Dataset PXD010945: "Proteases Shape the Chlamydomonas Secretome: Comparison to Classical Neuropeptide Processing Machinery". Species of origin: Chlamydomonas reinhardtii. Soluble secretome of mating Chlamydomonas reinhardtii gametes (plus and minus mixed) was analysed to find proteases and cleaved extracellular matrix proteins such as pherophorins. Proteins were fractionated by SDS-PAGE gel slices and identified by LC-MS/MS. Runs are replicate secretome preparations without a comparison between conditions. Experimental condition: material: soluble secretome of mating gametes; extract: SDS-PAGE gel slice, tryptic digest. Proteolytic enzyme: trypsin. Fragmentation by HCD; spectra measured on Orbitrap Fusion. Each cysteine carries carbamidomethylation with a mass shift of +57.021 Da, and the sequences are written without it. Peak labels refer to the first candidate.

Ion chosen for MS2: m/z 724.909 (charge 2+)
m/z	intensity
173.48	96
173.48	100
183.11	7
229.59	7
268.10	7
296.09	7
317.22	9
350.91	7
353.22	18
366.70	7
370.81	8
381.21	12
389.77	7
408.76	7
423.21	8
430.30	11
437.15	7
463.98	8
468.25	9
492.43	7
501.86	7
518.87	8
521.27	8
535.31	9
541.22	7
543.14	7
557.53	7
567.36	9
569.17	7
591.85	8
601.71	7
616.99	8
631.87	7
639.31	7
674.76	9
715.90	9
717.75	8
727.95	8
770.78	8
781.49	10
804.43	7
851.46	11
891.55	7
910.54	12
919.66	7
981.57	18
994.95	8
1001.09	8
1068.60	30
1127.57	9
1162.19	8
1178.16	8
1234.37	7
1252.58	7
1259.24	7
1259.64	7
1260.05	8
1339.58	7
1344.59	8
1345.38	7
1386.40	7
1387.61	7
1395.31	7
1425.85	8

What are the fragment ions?
317.22 -> y3, 430.30 -> y4, 567.36 -> y5, 781.49 -> y7, 910.54 -> y8, 981.57 -> y9, 1068.60 -> y10, 381.21 -> b4, 468.25 -> b5, 521.27 -> b6-H2O, 353.22 -> a4, 715.90 -> p-H2O++

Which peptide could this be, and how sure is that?
(pyro)-QGVISAETLHLVAK
How sure: firm, 99%

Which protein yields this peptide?
Sucrose phosphatase-like domain-containing protein (CHLRE_09g396500v5, A0A2K3DD66), residues 41 to 54.

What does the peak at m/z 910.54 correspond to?
The peak at m/z 910.54 is y8: the last 8 residues (ETLHLVAK), charge 1+.